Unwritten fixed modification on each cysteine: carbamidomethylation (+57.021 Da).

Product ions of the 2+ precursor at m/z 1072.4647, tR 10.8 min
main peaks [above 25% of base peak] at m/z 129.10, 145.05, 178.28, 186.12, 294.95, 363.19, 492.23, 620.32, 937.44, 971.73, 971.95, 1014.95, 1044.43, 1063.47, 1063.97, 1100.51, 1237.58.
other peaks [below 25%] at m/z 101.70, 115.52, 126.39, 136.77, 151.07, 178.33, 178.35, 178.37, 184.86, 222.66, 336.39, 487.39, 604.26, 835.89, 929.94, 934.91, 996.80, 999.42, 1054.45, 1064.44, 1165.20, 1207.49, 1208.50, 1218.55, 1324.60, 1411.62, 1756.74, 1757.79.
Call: DSGKSEESSHYSTEKESEK 0.99
Modified residues: none; Formula: C86H134N24O40; Backbone bonds with an ion: 13 of 18; Neutral mass: 2142.915 Da
Identified fragments:
363.19: y3
492.23: y4
620.32: y5
937.44: y8
1100.51: y9
1237.58: y10
1324.60: y11
1411.62: y12
1756.74: y15
1014.95: y18(2+)
604.26: b6
1044.43: b10
1207.49: b11
934.91: b17(2+)
999.42: b18(2+)
129.10: y1-18
1063.47: parent-18(2+)
1063.97: parent-17(2+)
186.12: int. GK
1208.50: b11 13C

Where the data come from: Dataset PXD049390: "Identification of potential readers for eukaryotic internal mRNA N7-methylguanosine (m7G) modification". The analysed material came from Homo sapiens. The peptides result from digestion with trypsin. The experiment used Orbitrap Fusion Lumos as its mass spectrometer.